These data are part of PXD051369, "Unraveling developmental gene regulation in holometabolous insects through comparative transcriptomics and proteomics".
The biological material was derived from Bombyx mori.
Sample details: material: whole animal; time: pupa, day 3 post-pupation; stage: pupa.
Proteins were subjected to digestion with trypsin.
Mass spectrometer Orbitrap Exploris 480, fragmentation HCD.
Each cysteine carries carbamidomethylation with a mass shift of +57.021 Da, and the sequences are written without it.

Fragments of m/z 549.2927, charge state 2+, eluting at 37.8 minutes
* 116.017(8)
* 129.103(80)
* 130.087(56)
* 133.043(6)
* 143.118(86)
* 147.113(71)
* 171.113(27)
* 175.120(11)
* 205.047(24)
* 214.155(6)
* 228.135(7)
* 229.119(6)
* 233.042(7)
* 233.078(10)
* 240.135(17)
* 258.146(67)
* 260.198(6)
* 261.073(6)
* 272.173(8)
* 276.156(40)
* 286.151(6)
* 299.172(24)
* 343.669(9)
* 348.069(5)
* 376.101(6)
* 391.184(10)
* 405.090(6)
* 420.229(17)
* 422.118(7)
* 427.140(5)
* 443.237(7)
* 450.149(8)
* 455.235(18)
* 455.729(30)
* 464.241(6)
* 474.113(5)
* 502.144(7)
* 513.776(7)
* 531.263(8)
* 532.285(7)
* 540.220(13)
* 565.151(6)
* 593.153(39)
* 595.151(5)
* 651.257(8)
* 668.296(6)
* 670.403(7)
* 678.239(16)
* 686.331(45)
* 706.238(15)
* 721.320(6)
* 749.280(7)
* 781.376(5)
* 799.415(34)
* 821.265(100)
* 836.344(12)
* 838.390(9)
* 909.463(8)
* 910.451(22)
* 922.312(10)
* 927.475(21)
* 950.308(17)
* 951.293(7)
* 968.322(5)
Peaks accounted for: 129.103 y1-H2O; 130.087 y1-NH3; 133.043 C(cam) immonium; 143.118 a2; 147.113 y1; 171.113 b2; 228.135 int. VQ; 260.198 y2; 299.172 b3; 343.669 y5++; 420.229 y3; 427.140 int. HEC; 455.235 y7-H2O++; 455.729 y7-NH3++; 464.241 y7++; 513.776 y8++; 531.263 y4-H2O; 532.285 b5-NH3; 686.331 y5; 799.415 y6; 838.390 b7; 909.463 y7-H2O; 910.451 y7-NH3; 927.475 y7
Sequence: AVQLHECIK
Probability: 0.99
Modifications: only the fixed ones; Chemical formula: C47H80N14O14S; Calculated monoisotopic mass: 1096.5699 Da; Bonds covered: 7 of 8; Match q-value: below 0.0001; Protein match: MD-2-related lipid-recognition protein 1 (732993, Q1HPS1); Neutral mass: 1096.571 Da